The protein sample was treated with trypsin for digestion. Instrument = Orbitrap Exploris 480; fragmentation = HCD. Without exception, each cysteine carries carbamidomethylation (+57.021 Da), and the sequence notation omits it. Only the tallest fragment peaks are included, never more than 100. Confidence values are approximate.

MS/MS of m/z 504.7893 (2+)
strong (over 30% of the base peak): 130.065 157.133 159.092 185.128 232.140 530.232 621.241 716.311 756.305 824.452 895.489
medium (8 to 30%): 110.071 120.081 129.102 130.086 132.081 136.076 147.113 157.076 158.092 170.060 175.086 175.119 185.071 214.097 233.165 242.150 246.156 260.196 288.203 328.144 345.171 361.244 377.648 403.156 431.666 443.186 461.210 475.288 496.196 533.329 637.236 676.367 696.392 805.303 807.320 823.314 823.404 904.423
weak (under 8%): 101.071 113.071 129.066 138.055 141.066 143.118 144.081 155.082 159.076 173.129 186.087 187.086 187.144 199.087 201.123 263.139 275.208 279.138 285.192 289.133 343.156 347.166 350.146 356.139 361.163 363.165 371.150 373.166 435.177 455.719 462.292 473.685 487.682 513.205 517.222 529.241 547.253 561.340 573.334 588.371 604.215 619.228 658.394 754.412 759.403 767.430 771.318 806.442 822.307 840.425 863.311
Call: LAGAYATTLK (very high, 99%)
Modifications: none; Formula: C46H77N11O14; Monoisotopic mass: 1007.5651 Da; Precursor mass error: -1.1 ppm; Intensity explained: 27%; Cleavages seen: 9 of 9; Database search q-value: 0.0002; Neutral mass: 1007.564 Da; Residues the ladder does not order: none
Annotated peaks: 129.102 -> y(1)-18 | 130.086 -> y(1)-17 | 136.076 -> imm(Y) | 147.113 -> y(1) | 157.133 -> a(2) | 185.128 -> b(2) | 242.150 -> b(3) | 260.196 -> y(2) | 361.244 -> y(3) | 363.165 -> internal AGAY | 462.292 -> y(4) | 533.329 -> y(5) | 696.392 -> y(6) | 767.430 -> y(7) | 806.442 -> y(8)-18 | 824.452 -> y(8) | 895.489 -> y(9)